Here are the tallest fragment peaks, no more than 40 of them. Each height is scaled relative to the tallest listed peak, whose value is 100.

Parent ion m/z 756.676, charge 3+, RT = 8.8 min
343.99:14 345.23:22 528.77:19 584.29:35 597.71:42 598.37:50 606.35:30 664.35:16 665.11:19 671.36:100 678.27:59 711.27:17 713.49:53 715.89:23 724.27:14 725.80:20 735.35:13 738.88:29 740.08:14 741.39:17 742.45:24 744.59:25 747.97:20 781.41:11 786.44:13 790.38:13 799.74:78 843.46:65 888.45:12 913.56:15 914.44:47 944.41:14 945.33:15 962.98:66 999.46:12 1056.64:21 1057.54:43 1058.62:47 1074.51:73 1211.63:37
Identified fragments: [(671.36, "y9"), (786.44, "y10"), (843.46, "y11"), (914.44, "y12"), (1074.51, "y13"), (1211.63, "y14"), (606.35, "y14 2+"), (962.98, "y25 2+"), (944.41, "b11"), (1057.54, "b12"), (597.71, "b13 2+"), (678.27, "b14 2+"), (713.49, "b15 2+"), (799.74, "b17 2+"), (913.56, "b21 2+"), (790.38, "b17-H2O 2+")]
Ranked matches:
  (+229.16)-NGGGGGGGGSGLHC(+57.02)AGN(+0.98)GGGGGGGPR (prob. 90%)
Molecular formula: C84[13C]4H139N34[15N]O34S
Monoisotopic mass: 2267.0049 Da
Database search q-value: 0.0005
Organism: Homo sapiens
Order taken from the database: G2-G11, G22-R26

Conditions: The sample was taken from Homo sapiens. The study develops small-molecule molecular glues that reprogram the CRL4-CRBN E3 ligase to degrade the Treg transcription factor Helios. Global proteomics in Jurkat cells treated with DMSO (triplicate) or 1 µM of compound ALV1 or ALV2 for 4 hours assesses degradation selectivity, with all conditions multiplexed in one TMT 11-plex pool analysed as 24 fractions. Experimental condition: run type: fraction series; strain: Jurkat; material: cells; health: T-cell acute lymphoblastic leukemia cell line; time: 4 hours; tmt channels: vehicle (DMSO) x3, ALV1 1 µM, ALV2 1 µM; fraction: 8. Digestion of the proteins employed trypsin. Fragmentation: CID; instrument: Orbitrap Fusion Lumos. Fragment m/z values are accurate only to about 0.5.